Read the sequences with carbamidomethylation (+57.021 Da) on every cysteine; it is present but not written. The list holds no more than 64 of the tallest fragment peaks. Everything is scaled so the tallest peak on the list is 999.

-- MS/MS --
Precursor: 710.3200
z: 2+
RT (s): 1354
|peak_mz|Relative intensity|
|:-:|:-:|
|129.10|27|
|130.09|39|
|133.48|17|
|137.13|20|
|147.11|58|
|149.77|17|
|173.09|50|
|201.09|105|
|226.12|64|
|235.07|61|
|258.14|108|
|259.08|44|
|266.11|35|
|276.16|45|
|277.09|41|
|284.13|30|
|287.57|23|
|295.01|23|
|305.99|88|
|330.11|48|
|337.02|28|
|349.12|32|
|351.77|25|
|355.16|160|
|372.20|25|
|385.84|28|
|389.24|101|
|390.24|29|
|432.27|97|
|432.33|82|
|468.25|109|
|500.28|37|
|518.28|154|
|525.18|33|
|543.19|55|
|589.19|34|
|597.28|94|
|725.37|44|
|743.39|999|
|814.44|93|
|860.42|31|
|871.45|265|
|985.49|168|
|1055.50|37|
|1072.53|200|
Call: AEM[Oxidation]SNGAPQELEK - high
Modified residues: oxidation on M3; Molecular formula: C57H94N16O24S; Theoretical neutral mass: 1418.6348 Da; Error: -6.6 ppm; Matched intensity: 80%; From protein: Zinc finger protein Aiolos (IKZF3, Q9UKT9); Protein positions: 349-361; Organism: Homo sapiens; Precursor neutral mass: 1418.625 Da; Order taken from the database: A1-E2, P8-Q9
Ions assigned: 147.11 (y1) | 276.16 (y2) | 389.24 (y3) | 518.28 (y4) | 743.39 (y6) | 372.20 (y6²⁺) | 814.44 (y7) | 871.45 (y8) | 985.49 (y9) | 1072.53 (y10) | 201.09 (b2) | 129.10 (y1-H2O) | 130.09 (y1-NH3) | 258.14 (y2-H2O) | 500.28 (y4-H2O) | 1055.50 (y10-NH3) | 284.13 (b3-CH4SO) | 330.11 (b3-H2O) | 589.19 (b6-NH3) | 173.09 (a2) | 226.12 (int. PQ) | 235.07 (int. M[Oxidation]S) | 259.08 (int. EM[Oxidation]-H2O) | 277.09 (int. EM[Oxidation]) | 349.12 (int. M[Oxidation]SN) | 355.16 (int. PQE) | 468.25 (int. PQEL)

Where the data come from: Sample from Homo sapiens. Digest: trypsin. Fragmentation technique: HCD.